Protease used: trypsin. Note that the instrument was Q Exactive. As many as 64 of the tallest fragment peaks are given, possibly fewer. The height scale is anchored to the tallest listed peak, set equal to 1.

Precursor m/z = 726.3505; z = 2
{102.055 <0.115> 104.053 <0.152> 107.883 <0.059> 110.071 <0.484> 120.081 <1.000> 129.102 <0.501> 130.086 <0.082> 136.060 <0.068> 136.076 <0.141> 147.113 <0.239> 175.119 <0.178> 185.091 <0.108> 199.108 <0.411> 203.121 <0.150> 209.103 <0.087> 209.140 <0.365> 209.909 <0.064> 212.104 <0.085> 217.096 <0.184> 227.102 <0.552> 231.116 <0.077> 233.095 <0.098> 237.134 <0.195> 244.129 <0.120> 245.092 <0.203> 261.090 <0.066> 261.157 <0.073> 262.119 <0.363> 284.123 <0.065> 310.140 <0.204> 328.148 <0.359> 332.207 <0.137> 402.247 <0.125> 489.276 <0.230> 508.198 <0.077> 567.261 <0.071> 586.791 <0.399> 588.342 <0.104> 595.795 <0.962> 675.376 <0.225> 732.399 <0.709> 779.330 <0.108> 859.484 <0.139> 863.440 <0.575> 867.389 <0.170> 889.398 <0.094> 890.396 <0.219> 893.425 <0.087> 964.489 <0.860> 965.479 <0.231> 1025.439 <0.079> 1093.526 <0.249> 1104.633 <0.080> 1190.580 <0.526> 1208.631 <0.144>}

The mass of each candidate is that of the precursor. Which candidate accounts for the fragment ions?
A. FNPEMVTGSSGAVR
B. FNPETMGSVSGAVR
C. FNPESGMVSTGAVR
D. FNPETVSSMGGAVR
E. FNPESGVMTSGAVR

FNPETMGSVSGAVR, candidate B. Matched b and y ions by option: 8 for A, 12 for B, 7 for C, 8 for D and 8 for E.

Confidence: 99%
Identified fragments: {"120.081": "F immonium", "595.795": "y_12^2+", "964.489": "y_10", "732.399": "y_8", "863.440": "y_9", "227.102": "int. PE", "1190.580": "y_12", "199.108": "int. PE-28", "586.791": "y_12-18^2+", "262.119": "b_2", "328.148": "int. PET", "1093.526": "y_11", "489.276": "y_5", "675.376": "y_7", "310.140": "int. PET-18", "245.092": "b_2-17", "175.119": "y_1", "104.053": "M immonium", "402.247": "y_4", "244.129": "int. GSV", "102.055": "E immonium", "588.342": "y_6", "233.095": "int. TM", "212.104": "int. NP"}